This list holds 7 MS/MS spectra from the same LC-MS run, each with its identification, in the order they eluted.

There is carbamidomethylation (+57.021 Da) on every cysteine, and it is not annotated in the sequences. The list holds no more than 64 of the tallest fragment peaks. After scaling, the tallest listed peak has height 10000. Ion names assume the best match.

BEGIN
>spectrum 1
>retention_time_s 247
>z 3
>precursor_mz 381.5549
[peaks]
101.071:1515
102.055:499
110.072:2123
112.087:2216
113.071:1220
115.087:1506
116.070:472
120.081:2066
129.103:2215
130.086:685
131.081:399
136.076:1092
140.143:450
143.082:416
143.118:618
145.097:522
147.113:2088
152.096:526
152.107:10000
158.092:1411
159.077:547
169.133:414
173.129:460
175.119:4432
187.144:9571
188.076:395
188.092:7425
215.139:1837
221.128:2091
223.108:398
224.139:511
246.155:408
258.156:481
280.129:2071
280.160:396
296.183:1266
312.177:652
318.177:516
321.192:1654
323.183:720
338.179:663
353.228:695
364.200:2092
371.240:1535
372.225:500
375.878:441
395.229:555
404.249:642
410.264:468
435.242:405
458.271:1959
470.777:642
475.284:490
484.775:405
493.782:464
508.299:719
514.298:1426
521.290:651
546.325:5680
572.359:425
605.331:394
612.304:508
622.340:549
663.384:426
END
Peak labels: y1 +R 175.12 | y2 +K(+68.03) 371.24 | y3 +S 458.27 | y4 +F 605.33 | y7++ +RPQ 493.78 | b3 +RRP 410.26 | b7++ 484.78 | y1-NH3 158.09 | y2-H2O 353.23 | y3-NH3++ 221.13 | b2-NH3 296.18 | b4-NH3 521.29 | p-NH3+++ 375.88 | imm. Q 101.07 | imm. R-NH3 112.09 | imm. F 120.08
Matches:
- RRPQFSK(+68.03)R, probability 0.99
Modifications: crotonylation on K7
Theoretical neutral mass: 1141.6469 Da
Share of listed intensity explained: 24%
Observed mass: 1141.643 Da

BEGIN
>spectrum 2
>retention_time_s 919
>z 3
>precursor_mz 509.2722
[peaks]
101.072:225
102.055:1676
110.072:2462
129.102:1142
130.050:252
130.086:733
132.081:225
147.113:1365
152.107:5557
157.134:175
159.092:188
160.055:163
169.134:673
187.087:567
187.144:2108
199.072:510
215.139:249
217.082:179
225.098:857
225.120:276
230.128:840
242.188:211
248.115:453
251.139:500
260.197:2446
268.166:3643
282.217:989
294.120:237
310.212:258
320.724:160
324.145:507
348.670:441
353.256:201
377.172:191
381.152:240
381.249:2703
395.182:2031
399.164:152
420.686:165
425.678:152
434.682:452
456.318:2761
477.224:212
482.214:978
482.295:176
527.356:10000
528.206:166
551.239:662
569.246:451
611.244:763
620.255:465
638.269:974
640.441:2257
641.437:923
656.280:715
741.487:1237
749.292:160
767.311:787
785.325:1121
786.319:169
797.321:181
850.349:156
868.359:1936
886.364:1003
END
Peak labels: y1 +K 147.11 | y2 +I 260.20 | y3 +K(+68.03) 456.32 | y4 +A 527.36 | y5 +I 640.44 | y5++ 320.72 | y6 +T 741.49 | b3 +AWH 395.18 | b4 +S 482.21 | b5 +S 569.25 | b6 +S 656.28 | b7 +E 785.33 | b8 +T 886.36 | y1-H2O 129.10 | y1-NH3 130.09 | y2-H2O 242.19 | b3-H2O 377.17 | b5-H2O 551.24 | b6-H2O 638.27 | b7-H2O 767.31 | b8-H2O 868.36 | b8-H2O++ 434.68 | a2 230.13 | int TI-CO 187.14 | int SE-H2O 199.07 | int TI 215.14 | int SE 217.08 | int HS 225.10 | int AK(+68.03) 268.17 | int K(+68.03)I-CO 282.22 | int K(+68.03)I 310.21 | int WH 324.15 | int IAK(+68.03) 381.25 | int HSSS 399.16 | int TIAK(+68.03) 482.30 | imm. E 102.06 | imm. H 110.07 | imm. W 159.09
Matches:
- AWHSSSETIAK(+68.03)IK, probability 0.99
Modifications: crotonylation on K11
Theoretical neutral mass: 1524.7936 Da
Share of listed intensity explained: 79%
Observed mass: 1524.795 Da

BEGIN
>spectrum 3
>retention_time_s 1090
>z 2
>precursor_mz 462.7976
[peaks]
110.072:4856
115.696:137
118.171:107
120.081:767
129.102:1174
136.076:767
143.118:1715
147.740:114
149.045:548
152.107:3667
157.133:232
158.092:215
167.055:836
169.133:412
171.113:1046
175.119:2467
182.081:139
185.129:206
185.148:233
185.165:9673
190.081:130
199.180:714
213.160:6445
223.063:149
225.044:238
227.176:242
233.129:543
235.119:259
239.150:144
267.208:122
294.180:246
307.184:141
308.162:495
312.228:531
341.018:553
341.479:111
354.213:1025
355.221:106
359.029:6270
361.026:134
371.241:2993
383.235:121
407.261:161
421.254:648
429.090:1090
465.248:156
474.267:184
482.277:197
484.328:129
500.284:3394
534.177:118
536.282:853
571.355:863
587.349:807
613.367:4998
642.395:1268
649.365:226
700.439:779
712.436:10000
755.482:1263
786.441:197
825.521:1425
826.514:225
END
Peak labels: y1 +R 175.12 | y2 +K(+68.03) 371.24 | y3 +E 500.28 | y4 +I 613.37 | y4++ 307.18 | y5 +V 712.44 | y6 +L 825.52 | b2 +VL 213.16 | b3 +V 312.23 | y1-NH3 158.09 | y2-NH3 354.21 | y3-H2O 482.28 | a2 185.17
Matches:
- VLVIEK(+68.03)R, probability 0.99
Modifications: crotonylation on K6
Theoretical neutral mass: 923.5804 Da
Share of listed intensity explained: 54%
Observed mass: 923.581 Da

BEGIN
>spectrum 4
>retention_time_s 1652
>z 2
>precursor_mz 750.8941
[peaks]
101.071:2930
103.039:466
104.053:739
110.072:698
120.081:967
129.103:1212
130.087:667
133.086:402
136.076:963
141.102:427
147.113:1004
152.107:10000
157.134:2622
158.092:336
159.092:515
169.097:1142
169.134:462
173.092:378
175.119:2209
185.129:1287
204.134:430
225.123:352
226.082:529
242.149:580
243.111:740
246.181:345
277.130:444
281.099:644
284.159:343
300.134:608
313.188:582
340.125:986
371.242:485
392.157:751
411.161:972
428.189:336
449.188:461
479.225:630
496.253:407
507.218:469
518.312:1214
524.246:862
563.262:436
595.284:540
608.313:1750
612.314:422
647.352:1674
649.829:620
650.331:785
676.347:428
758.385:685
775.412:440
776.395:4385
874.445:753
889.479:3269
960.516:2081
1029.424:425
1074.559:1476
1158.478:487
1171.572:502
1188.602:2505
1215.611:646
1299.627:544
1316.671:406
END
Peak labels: y1 +R 175.12 | y2 +K(+68.03) 371.24 | y3 +F 518.31 | y4 +E 647.35 | y5 +E 776.40 | y6 +I 889.48 | y7 +A 960.52 | y8 +N 1074.56 | y9 +N 1188.60 | y10 +Q 1316.67 | b2 +AL 185.13 | b3 +Q 313.19 | b6 +NNA 612.31 | y1-NH3 158.09 | y5-H2O 758.39 | y9-NH3 1171.57 | y10-NH3 1299.63 | y10-H2O++ 649.83 | b5-NH3 524.25 | b6-NH3 595.28 | a2 157.13 | int LQ 242.15 | int QN 243.11 | int QNNA 428.19 | imm. Q 101.07 | imm. F 120.08 | y10-H2O++ iso1 650.33
Matches:
- ALQNNAIEEFK(+68.03)R, probability 0.99
Modifications: crotonylation on K11
Theoretical neutral mass: 1499.7732 Da
Share of listed intensity explained: 52%
Observed mass: 1499.774 Da

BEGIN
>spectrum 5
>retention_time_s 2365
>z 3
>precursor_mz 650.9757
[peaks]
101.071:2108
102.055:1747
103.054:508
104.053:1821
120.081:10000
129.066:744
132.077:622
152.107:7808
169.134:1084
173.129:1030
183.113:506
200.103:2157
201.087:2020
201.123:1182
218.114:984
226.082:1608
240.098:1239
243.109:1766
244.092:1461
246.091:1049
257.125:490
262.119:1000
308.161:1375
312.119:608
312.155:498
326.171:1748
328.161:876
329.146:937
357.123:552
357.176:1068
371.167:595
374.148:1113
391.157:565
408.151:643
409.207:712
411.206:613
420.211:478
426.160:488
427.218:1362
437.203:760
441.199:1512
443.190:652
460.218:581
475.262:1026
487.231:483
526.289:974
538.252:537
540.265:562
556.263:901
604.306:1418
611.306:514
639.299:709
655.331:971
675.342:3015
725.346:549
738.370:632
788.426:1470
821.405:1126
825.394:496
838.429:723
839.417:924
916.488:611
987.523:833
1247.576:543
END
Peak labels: y2 +QA 218.11 | y4 +NQ 460.22 | b2 +VT 201.12 | b4 +EK(+68.03) 526.29 | b5 +E 655.33 | b10 1247.58 | y2-H2O 200.10 | y2-NH3 201.09 | y3-H2O 328.16 | y3-NH3 329.15 | y4-NH3 443.19 | b2-H2O 183.11 | b3-H2O 312.16 | b6-H2O 738.37 | b7-H2O 839.42 | b7-H2O++ 420.21 | a2 173.13 | int NEL 357.18 | int NQQ 371.17 | int MNQ 374.15 | int TEK(+68.03)-H2O 409.21 | int TEK(+68.03) 427.22 | int LMNQ 487.23 | int TEK(+68.03)E 556.26 | imm. Q 101.07 | imm. E 102.06 | imm. M 104.05 | imm. F 120.08
Matches:
- VTEK(+68.03)ETTFNELMNQQA, probability 0.90
Modifications: crotonylation on K4
Theoretical neutral mass: 1949.9041 Da
Share of listed intensity explained: 48%
Observed mass: 1949.905 Da

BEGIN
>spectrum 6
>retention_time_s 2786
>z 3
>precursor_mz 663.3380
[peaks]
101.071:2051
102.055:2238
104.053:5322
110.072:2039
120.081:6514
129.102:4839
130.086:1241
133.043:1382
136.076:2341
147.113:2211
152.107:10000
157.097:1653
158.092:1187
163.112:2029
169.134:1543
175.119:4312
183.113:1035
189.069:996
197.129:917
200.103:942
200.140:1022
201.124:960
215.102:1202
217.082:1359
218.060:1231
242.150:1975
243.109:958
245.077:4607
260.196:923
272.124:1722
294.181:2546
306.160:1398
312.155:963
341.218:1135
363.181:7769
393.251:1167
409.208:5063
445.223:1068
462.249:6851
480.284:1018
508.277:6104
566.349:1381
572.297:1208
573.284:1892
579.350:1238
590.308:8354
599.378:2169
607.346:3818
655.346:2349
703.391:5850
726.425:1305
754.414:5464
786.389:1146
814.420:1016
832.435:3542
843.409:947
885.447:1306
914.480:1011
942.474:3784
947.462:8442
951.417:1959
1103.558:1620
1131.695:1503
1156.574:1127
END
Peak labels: y1 +R 175.12 | y2 +M 306.16 | y3 +G 363.18 | y4 +V 462.25 | y5 +Q 590.31 | y6 +L 703.39 | y7 +E 832.44 | y8 +D 947.46 | y10 +GV 1103.56 | b2 +VP 197.13 | b3 +K(+68.03) 393.25 | b4 +D 508.28 | b5 +V 607.35 | b6 +F 754.41 | b7 +M 885.45 | b8 +G 942.47 | b10 +VD 1156.57 | y1-NH3 158.09 | y4-NH3 445.22 | y5-NH3 573.28 | y7-H2O 814.42 | a2 169.13 | a4 480.28 | a5 579.35 | a8 914.48 | int GV-CO 129.10 | int GV 157.10 | int MG 189.07 | int DV 215.10 | int DE-CO 217.08 | int LQ 242.15 | int DE 245.08 | int GVD 272.12 | int PK(+68.03) 294.18 | int K(+68.03)D 312.16 | int LQV 341.22 | int PK(+68.03)D 409.21 | int PK(+68.03)DVF 655.35 | int PK(+68.03)DVFM 786.39 | imm. Q 101.07 | imm. E 102.06 | imm. M 104.05 | imm. F 120.08
Matches:
- VPK(+68.03)DVFMGVDELQVGMR, probability 0.98
Modifications: crotonylation on K3
Theoretical neutral mass: 1986.9907 Da
Share of listed intensity explained: 77%
Observed mass: 1986.992 Da

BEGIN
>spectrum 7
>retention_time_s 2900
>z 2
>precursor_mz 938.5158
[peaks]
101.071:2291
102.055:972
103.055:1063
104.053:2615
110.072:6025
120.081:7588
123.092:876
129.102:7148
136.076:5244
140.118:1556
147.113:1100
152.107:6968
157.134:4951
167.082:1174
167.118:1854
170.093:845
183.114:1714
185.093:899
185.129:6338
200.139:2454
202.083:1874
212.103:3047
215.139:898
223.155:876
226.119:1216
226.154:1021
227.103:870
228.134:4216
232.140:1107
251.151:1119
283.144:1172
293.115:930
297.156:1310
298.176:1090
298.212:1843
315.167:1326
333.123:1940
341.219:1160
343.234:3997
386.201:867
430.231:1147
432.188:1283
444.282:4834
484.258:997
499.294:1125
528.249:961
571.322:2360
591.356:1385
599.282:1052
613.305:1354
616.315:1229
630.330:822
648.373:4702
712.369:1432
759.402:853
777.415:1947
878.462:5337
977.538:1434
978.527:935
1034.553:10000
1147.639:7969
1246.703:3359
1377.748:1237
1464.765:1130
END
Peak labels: y1 +K 147.11 | y2 +K(+68.03) 343.23 | y3 +T 444.28 | y4 +F 591.36 | y5 +G 648.37 | y6 +E 777.42 | y7 +T 878.46 | y8 +V 977.54 | y9 +G 1034.55 | y10 +I 1147.64 | y11 +V 1246.70 | y12 +M 1377.75 | b2 +AL 185.13 | b3 +L 298.21 | b5 +NS 499.29 | b6 +M 630.33 | y1-H2O 129.10 | y6-H2O 759.40 | b2-H2O 167.12 | b6-NH3 613.31 | b7-NH3 712.37 | a2 157.13 | int LN-CO 200.14 | int NS 202.08 | int LN 228.13 | int LNS-H2O 297.16 | int TK(+68.03) 298.18 | int LNS 315.17 | int NSM 333.12 | int LLN 341.22 | imm. E 102.06 | imm. M 104.05 | imm. F 120.08
Matches:
- ALLNSMVIGVTEGFTK(+68.03)K, probability 0.98
Modifications: crotonylation on K16
Theoretical neutral mass: 1875.0176 Da
Share of listed intensity explained: 66%
Observed mass: 1875.017 Da

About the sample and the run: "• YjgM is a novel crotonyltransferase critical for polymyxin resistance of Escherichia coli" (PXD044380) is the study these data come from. The sample derives from Escherichia coli. Sample details: material: whole-cell protein; genotype: wild type; extract: crotonyl-lysine peptide enrichment. The peptides result from digestion with trypsin. Spectra were acquired by HCD fragmentation; the instrument was Q Exactive.